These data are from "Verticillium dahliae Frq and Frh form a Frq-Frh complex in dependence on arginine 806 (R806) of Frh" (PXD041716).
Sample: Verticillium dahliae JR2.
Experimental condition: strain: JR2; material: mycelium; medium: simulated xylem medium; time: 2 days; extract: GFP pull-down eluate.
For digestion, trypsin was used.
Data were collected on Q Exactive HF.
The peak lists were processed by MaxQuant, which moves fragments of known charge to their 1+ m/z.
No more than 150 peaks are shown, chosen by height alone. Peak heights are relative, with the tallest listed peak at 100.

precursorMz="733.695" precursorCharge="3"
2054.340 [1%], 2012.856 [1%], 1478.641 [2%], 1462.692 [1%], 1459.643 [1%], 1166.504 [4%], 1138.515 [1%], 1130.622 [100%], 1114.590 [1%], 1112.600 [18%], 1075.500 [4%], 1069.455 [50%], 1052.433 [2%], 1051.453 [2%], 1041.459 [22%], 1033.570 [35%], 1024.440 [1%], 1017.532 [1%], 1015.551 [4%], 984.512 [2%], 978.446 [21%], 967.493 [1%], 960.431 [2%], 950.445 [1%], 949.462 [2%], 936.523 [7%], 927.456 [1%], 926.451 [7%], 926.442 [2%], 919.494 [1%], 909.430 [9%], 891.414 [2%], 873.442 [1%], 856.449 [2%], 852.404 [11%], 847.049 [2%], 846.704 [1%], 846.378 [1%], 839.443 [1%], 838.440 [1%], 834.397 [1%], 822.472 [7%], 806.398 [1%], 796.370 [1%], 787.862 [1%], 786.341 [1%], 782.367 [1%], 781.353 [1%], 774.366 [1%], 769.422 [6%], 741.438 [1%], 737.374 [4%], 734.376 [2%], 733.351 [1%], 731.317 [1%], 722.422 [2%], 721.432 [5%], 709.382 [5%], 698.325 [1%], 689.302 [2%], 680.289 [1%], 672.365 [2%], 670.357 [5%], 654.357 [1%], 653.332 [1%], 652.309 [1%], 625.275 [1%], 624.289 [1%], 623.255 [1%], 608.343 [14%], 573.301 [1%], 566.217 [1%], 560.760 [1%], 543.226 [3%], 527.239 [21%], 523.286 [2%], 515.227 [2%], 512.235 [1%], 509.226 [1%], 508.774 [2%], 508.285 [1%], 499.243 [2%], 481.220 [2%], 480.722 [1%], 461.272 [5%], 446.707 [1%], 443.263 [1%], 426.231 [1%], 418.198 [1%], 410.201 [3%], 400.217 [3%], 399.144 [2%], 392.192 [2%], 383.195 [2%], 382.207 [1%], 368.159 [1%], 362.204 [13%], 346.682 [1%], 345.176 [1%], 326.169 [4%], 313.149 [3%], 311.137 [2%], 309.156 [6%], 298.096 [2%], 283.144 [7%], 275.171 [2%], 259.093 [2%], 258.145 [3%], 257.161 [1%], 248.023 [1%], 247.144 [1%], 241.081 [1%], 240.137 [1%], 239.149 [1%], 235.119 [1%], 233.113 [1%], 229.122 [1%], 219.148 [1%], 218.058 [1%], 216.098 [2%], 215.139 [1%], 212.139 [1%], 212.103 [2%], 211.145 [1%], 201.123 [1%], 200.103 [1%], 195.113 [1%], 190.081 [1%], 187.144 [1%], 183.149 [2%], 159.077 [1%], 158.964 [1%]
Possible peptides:
1) KTC[Carbamidomethyl]HPLDGC[Carbamidomethyl]PPNTIFVSQK	near certain, 99%
PTMs: carbamidomethylation on C3 and carbamidomethylation on C9
Calculated monoisotopic mass: 2198.0612 Da
Share of listed intensity explained: 79%
Bonds covered: 14 of 18
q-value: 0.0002
Order not fixed by the main ion series: K1-H4, Q18-K19
What each peak is:
183.149,internal PL-CO
187.144,internal TI-CO
195.113,internal PP
211.145,internal PL
212.103,internal PN
212.139,b2-H2O
215.139,internal TI
216.098,internal NT
218.058,internal GC[Carbamidomethyl]
219.148,internal FV-CO
235.119,internal HP
247.144,internal FV
257.161,y2-H2O
258.145,y2-NH3
275.171,y2
298.096,internal C[Carbamidomethyl]H
309.156,internal PPN
313.149,internal PNT
326.169,internal PLD
345.176,y3-NH3
362.204,y3
383.195,internal PLDG
399.144,internal TC[Carbamidomethyl]H
410.201,internal PPNT
418.198,b7-NH3^2
426.231,internal PNTI
443.263,y4-H2O
446.707,b8-NH3^2
461.272,y4
499.243,a4
508.285,y9-H2O^2
508.774,y9-NH3^2
509.226,b4-H2O
523.286,internal PPNTI
527.239,b4
543.226,internal PLDGC[Carbamidomethyl]
573.301,internal PNTIF
608.343,y5
624.289,b5
670.357,internal PPNTIF
689.302,b12^2
709.382,a6
721.432,y6
731.317,b13-NH3^2
737.374,b6
787.862,b14-NH3^2
796.370,b14^2
822.472,y7
834.397,b7-H2O
852.404,b7
891.414,b8-H2O
909.430,b8
919.494,y8-NH3
936.523,y8
1015.551,y9-H2O
1033.570,y9
1041.459,a9
1051.453,b9-H2O
1052.433,b9-NH3
1069.455,b9
1112.600,y10-H2O
1130.622,y10
1138.515,a10
1166.504,b10
1462.692,y13
1478.641,b13